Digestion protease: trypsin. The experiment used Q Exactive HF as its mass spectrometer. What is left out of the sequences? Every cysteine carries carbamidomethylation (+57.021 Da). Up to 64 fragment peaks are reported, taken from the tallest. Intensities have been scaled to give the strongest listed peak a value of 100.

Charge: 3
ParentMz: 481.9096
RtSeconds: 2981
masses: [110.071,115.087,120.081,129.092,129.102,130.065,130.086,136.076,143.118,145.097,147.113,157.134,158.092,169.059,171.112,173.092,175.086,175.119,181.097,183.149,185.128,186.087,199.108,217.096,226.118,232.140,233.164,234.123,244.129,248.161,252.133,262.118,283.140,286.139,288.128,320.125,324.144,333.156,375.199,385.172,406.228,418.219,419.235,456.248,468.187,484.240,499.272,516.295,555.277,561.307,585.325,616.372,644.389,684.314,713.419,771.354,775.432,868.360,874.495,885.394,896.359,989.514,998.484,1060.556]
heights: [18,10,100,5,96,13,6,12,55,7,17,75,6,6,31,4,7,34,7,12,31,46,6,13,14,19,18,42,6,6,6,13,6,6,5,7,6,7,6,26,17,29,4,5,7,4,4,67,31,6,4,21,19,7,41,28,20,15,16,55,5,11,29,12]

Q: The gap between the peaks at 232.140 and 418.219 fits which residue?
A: It works out to 186.079, which fits tryptophan (W) (residue mass 186.079).

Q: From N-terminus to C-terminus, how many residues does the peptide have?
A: Number of residues: 12.

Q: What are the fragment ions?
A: 110.07 -> imm H, 120.08 -> imm F, 157.13 -> a2, 158.09 -> y1-17, 175.12 -> y1, 185.13 -> b2, 232.14 -> y2, 333.16 -> int ANF, 418.22 -> y3, 555.28 -> y4, 684.31 -> y5, 771.35 -> y6, 868.36 -> y7-17, 885.39 -> y7, 998.48 -> y8

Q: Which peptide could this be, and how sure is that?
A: {"IANFINSEHWGR": "99%"}

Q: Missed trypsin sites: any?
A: None present.

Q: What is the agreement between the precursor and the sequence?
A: The m/z calculates to 481.9091, so the error is +1.0 ppm.

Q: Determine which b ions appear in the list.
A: b2.